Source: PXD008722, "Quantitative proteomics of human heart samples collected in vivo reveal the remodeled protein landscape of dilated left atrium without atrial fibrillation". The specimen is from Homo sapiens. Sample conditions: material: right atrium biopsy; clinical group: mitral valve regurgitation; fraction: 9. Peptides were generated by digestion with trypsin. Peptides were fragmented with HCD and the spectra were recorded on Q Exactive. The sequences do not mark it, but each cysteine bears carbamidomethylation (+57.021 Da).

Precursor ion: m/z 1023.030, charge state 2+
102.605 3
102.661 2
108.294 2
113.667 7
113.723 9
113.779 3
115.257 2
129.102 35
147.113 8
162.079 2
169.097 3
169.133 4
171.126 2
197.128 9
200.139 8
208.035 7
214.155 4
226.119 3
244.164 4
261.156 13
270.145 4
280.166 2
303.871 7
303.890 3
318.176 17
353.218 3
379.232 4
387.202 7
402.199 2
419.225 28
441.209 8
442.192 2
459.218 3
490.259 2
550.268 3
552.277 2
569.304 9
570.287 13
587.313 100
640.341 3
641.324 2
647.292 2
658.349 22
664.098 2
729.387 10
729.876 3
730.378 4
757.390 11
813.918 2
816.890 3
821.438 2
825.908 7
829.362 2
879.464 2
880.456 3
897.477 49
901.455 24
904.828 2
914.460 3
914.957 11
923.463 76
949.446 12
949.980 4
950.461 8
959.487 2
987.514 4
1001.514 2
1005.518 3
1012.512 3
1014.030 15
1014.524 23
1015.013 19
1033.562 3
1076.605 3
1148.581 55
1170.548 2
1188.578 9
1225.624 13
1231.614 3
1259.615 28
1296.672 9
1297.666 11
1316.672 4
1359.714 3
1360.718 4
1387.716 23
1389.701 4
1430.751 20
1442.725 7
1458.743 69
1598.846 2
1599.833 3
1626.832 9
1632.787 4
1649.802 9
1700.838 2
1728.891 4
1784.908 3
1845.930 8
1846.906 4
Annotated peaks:
| m/z | ion |
|---|---|
| 147.113 | y1 |
| 261.156 | y2 |
| 318.176 | y3 |
| 419.225 | y4 |
| 490.259 | y5 |
| 587.313 | y6 |
| 658.349 | y7 |
| 729.387 | y8 |
| 897.477 | y10 |
| 1012.512 | y11 |
| 1225.624 | y13 |
| 1296.672 | y14 |
| 1649.802 | y16 |
| 1845.930 | y18 |
| 923.463 | y18 2+ |
| 987.514 | y19 2+ |
| 200.139 | b2 |
| 1033.562 | b9 |
| 1148.581 | b10 |
| 1316.672 | b12 |
| 1387.716 | b13 |
| 1458.743 | b14 |
| 729.876 | b14 2+ |
| 1626.832 | b16 |
| 813.918 | b16 2+ |
| 1784.908 | b18 |
| 949.980 | b19 2+ |
| 129.102 | y1-H2O |
| 402.199 | y4-NH3 |
| 570.287 | y6-NH3 |
| 640.341 | y7-H2O |
| 641.324 | y7-NH3 |
| 879.464 | y10-H2O |
| 880.456 | y10-NH3 |
| 1632.787 | y16-NH3 |
| 816.890 | y16-NH3 2+ |
| 914.460 | y18-H2O 2+ |
| 914.957 | y18-NH3 2+ |
| 280.166 | b3-NH3 |
| 379.232 | b4-NH3 |
| 569.304 | b5-NH3 |
| 1359.714 | a13 |
| 1430.751 | a14 |
| 1598.846 | a16 |
| 1014.030 | parent-H2O 2+ |
| 1014.524 | parent-NH3 2+ |
| 169.097 | int. PA |
| 169.133 | int. PV-CO |
| 197.128 | int. PV |
| 270.145 | int. PAT |
| 387.202 | int. PVW[Trp->Kynurenin] |
| 441.209 | int. PATGN |
| 550.268 | int. PVW[Trp->Kynurenin]Y |
| 730.378 | b14 2+ 13C |
| 1297.666 | y14 13C |
| 1360.718 | a13 13C |
Hits:
* AKPVW[Trp->Kynurenin]YAGRDPAAAPATGNK [0.90]
Modified residues: oxidation to kynurenine on W5
Formula: C91H141N27O27
Calculated mass: 2044.0490 Da
Cleavages seen: 15 of 19
Taxon: Homo sapiens
Order not shown by the fragments: P3-V4, W5-Y6, G8-R9, P11-A12